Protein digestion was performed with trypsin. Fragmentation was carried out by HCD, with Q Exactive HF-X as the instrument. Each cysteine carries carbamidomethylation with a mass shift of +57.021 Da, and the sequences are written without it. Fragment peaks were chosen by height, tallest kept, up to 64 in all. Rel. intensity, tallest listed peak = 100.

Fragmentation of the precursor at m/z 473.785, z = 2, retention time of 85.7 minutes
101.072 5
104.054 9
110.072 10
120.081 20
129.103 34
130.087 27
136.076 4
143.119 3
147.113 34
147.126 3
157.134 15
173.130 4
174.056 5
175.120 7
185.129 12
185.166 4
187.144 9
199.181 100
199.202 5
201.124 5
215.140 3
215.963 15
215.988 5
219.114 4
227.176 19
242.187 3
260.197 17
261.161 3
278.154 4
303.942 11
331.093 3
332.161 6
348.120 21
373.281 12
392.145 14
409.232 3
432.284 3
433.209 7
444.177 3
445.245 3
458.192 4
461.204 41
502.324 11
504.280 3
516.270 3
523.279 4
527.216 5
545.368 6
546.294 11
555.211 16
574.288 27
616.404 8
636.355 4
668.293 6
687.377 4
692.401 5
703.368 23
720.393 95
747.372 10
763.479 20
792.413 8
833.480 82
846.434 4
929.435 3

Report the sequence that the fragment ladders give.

Neutral mass 945.555 Da (precursor m/z 473.785, 2+).

y series, read from the C-terminus, starting from water plus a proton (19.018):
y1 147.113: +128.095 = K
y2 260.197: +113.084 = L/I
y3 373.281: +113.084 = L/I
y4 502.324: +129.043 = E
y ion 833.480: +331.156 = a gap, not read here
From the last y ion up to MH+: 113.08 = L/I

b ladder as read from the N-terminus, with a proton (1.007) as the base:
b ion 445.245: +444.238 = a gap, not read here
b ion 574.288: +129.043 = E
b ion 687.377: +113.089 = L/I
The last b ion falls 241.18 short of MH+ minus water, which corresponds to a gap that may be K + L/I (this step gives no order)

So far the sequence reads L[331.156 Da]ELLK, with masses in place of the unread parts. L is written for L/I.

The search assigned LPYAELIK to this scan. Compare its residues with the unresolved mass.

- PYA: calculated 331.153, observed 331.156
Whole peptide: calculated 945.554 Da, measured 945.555.

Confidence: probable
What each peak is:
mz,ion
129.10,y(1)-H2O
130.09,y(1)-NH3
136.08,immonium Y
147.11,y(1)
242.19,y(2)-H2O
260.20,y(2)
332.16,int PYA
373.28,y(3)
445.25,b(4)
461.20,int PYAE
502.32,y(4)
546.29,a(5)
574.29,b(5)
687.38,b(6)
833.48,y(7)